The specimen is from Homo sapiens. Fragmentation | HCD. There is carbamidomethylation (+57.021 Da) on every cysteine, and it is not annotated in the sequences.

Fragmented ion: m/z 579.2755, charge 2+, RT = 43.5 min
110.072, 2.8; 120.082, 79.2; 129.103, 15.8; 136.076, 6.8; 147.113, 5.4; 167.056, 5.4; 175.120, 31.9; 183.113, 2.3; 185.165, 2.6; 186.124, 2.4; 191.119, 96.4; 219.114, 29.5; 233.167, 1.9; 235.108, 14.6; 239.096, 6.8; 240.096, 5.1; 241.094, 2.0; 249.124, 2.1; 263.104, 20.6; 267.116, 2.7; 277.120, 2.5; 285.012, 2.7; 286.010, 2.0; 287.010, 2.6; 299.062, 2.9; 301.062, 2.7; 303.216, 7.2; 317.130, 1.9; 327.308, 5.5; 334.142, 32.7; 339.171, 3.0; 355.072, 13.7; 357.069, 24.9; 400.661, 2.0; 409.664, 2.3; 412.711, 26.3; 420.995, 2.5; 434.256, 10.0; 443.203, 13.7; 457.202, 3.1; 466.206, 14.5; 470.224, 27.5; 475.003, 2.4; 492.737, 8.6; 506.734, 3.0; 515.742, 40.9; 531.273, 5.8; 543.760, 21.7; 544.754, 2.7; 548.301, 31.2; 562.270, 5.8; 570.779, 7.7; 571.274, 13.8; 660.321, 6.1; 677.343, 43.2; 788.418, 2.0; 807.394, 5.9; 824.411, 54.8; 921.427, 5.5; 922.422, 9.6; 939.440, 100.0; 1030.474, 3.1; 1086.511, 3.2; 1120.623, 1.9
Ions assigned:
120.082: imm. F
175.120: y1
191.119: a2
219.114: b2
235.108: int FD-28
249.124: int FE-28
263.104: int FD
277.120: int FE
303.216: y2
334.142: b3
412.711: y6(2+)
434.256: y3
470.224: y7(2+)
531.273: y4-17
543.760: y8(2+)
548.301: y4
660.321: y5-17
677.343: y5
824.411: y6
921.427: y7-18
922.422: y7-17
939.440: y7
1086.511: y8
ID: AFDFENMKR, probability 99%
Molecular formula: C51H76N14O15S
Theoretical neutral mass: 1156.5335 Da
Explained intensity: 72%
Species: Homo sapiens
Stretches of unproven order: none